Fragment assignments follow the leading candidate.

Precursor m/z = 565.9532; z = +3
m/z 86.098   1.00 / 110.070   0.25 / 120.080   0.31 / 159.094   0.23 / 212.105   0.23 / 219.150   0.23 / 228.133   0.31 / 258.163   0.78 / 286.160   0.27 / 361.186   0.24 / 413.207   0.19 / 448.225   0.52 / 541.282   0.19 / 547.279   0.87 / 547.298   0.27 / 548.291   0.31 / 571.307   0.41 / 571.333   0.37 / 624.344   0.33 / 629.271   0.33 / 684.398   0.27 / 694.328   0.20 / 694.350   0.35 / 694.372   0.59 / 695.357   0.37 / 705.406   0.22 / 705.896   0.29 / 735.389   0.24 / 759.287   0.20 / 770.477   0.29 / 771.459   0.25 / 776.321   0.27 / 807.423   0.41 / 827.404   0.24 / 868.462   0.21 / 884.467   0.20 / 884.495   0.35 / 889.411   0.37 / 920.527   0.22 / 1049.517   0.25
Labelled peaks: 361.186 y3 +ADR, 547.279 y5 +VS, 694.350 y6 +F, 807.423 y7 +I, 920.527 y8 +I, 776.321 b7, 889.411 b8 +I, 629.271 b6-H2O, 759.287 b7-NH3, 86.098 immonium L/I, 120.080 immonium F
Rank 1: EAGQNFEIIFVSADR (prob. 0.90)
Chemical formula: C75H114N20O25
Monoisotopic mass: 1694.8264 Da
Error: +6.7 ppm
Cleavages seen: 5 of 14
Organism: Homo sapiens
Observed mass: 1694.838 Da
Order not fixed by the main ion series: E1-E7, V11-S12, A13-R15

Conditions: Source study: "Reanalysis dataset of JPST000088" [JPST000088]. The specimen is from Homo sapiens. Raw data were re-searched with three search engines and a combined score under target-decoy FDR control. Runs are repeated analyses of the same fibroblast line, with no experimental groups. Cleavage enzyme: trypsin. What were the spectra measured on? TripleTOF 5600.